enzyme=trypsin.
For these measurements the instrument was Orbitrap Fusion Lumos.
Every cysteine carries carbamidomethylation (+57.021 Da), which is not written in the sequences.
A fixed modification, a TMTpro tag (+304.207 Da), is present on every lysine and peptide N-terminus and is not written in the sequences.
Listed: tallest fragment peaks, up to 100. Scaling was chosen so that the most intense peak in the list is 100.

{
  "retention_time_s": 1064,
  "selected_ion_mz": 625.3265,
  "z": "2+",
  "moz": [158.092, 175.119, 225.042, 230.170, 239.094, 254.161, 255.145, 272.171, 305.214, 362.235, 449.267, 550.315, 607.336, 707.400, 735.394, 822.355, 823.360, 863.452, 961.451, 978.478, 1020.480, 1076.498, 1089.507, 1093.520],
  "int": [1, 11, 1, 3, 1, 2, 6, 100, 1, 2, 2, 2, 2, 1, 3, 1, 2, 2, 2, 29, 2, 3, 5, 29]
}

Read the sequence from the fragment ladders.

Neutral precursor mass: 1248.638 Da, from m/z 625.3265 at charge 2+.

From a start of one proton (1.007), the b ions read from the N-terminal end:
b1 362.235: +361.228 = G with the terminal +304.21
b2 449.267: +87.032 = S
b3 550.315: +101.048 = T
b4 607.336: +57.021 = G
b5 735.394: +128.058 = Q
b6 863.452: +128.058 = Q
b7 978.478: +115.026 = D
(MH+ - H2O) less the final b ion: 253.16 = a gap that could be P + R

What the steps support is GSTGQQD{253.16}; they leave the rest open.

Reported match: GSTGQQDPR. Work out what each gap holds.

- PR: calculated 253.154, observed 253.16
Total: 1248.638 Da calculated, 1248.638 Da from the precursor.

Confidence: very high, 99%
Identified fragments:
ion	m/z
y1-NH3	158.092
y1	175.119
y2-H2O	254.161
y2-NH3	255.145
y2	272.171
cleaved tag	305.214
b1	362.235
b2	449.267
b3	550.315
b4	607.336
a5	707.400
b5	735.394
b6	863.452
b7-NH3	961.451
b7	978.478